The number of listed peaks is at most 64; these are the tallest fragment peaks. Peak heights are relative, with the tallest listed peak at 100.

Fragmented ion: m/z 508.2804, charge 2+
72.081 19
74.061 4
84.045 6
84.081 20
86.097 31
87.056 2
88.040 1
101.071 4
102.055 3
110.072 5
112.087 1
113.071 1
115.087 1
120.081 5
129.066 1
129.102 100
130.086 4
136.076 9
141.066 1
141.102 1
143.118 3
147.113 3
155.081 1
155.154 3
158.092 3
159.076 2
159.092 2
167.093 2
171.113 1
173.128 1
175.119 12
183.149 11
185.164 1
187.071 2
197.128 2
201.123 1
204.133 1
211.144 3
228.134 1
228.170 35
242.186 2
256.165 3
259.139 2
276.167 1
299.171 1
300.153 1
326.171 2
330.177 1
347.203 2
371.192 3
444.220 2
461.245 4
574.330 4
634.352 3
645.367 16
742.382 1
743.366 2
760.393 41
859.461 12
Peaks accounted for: 72.081 immonium V; 74.061 immonium T; 86.097 immonium L/I; 87.056 immonium N; 88.040 immonium D; 112.087 immonium R-17; 129.102 a1; 158.092 y1-17; 159.076 internal DA-28; 175.119 y1; 187.071 internal DA; 228.134 internal LN; 228.170 a2; 256.165 b2; 259.139 y2-17; 276.167 y2; 299.171 internal ALN; 300.153 internal DAL; 330.177 y3-17; 347.203 y3; 371.192 b3; 444.220 y4-17; 461.245 y4; 574.330 y5; 645.367 y6; 742.382 y7-18; 743.366 y7-17; 760.393 y7; 859.461 y8
Candidate: [+57.0215]-VVDALNATR
Probability correct: 0.85
Could also be: none close
Matched intensity: 74%
Bonds covered: 8 of 8
Source protein: Mitochondria-targeted chaperonin (CPN60_1, B7FQ72)
Species: Phaeodactylum tricornutum
Neutral mass: 1014.546 Da
Residues whose order the peaks leave open: none

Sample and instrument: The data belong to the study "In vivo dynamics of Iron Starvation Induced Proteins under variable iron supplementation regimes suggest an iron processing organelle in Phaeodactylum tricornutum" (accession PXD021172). The sample was obtained from Phaeodactylum tricornutum. The proteins had been digested by trypsin. The instrument used was Q Exactive Plus.